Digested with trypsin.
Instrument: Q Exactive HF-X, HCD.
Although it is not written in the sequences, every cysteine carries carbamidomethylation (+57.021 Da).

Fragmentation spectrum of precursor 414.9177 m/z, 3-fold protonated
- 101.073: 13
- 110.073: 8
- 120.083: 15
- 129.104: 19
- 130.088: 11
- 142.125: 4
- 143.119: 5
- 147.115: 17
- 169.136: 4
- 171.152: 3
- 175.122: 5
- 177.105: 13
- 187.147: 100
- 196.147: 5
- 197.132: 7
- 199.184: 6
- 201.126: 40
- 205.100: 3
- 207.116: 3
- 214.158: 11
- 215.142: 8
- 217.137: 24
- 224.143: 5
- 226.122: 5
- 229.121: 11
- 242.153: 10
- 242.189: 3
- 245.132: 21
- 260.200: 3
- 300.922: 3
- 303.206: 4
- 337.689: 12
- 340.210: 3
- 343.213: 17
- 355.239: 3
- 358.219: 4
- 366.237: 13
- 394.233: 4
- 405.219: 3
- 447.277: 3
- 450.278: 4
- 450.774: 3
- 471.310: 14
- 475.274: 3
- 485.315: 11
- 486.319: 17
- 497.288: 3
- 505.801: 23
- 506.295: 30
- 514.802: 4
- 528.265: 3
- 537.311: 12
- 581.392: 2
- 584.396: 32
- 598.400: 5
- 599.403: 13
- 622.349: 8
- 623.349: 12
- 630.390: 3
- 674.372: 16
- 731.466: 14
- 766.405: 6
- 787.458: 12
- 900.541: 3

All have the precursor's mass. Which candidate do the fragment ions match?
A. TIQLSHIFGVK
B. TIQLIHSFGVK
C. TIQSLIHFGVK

B fits best. Looking at matched b and y ions, we get 9 for A, 12 for B and 7 for C.

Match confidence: almost certain, 99%
Fragment annotation: 147.115 y1, 303.206 y3, 450.278 y4, 537.311 y5, 674.372 y6, 337.689 y6++, 787.458 y7, 394.233 y7++, 900.541 y8, 450.774 y8++, 514.802 y9++, 215.142 b2, 129.104 y1-H2O, 130.088 y1-NH3, 505.801 y9-H2O++, 506.295 y9-NH3++, 197.132 b2-H2O, 187.147 a2, 355.239 internal-IQL, 101.073 imm. Q, 110.073 imm. H, 120.083 imm. F